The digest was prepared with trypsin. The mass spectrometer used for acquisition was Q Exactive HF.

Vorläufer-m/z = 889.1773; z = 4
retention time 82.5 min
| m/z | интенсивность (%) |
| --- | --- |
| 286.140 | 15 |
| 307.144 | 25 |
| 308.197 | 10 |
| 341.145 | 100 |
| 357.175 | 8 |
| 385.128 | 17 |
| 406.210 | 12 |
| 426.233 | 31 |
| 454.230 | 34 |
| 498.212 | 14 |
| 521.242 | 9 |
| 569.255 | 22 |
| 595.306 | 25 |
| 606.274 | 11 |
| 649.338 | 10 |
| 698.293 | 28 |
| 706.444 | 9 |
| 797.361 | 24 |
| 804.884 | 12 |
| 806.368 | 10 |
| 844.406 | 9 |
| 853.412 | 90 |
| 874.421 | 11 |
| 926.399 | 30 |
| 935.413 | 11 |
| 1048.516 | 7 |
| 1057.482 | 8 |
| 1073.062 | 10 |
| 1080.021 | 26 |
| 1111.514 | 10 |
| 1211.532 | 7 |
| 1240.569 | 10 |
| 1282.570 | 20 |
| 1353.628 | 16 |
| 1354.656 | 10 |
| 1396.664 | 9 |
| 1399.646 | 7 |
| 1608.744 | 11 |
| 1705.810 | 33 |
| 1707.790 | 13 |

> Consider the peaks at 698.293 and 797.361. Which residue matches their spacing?
With a residue mass of 99.068, valine (V) matches the gap of 99.068.

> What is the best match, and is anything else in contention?
SHC[+57.0215]IAEVEK[+42.0106]DAIPENLPPLTADFAEDKDVC[+57.0215]K (confident)

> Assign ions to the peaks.
286.140 = K[+42.0106]D internal | 307.144 = y2 | 308.197 = LPP internal | 341.145 = PEN internal | 357.175 = K[+42.0106]DA internal | 385.128 = b3 | 406.210 = y3 | 454.230 = IPEN internal | 498.212 = b4 | 521.242 = y4 | 569.255 = b5 | 595.306 = PPLTAD internal | 606.274 = b10²⁺ | 649.338 = y5 | 698.293 = b6 | 797.361 = b7 | 804.884 = y14²⁺ | 844.406 = y15-H2O²⁺ | 853.412 = y15²⁺ | 926.399 = b8 | 1080.021 = y19²⁺ | 1111.514 = y9 | 1211.532 = b10 | 1282.570 = b11 | 1608.744 = y14 | 1705.810 = y15

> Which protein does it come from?
Albumin (ALB, P02769, Bos taurus), residues 310 to 340.

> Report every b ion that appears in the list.
b3, b4, b5, b6, b7, b8, b10 and b11.

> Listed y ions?
y2, y3, y4, y5, y9, y14, y15 and y19.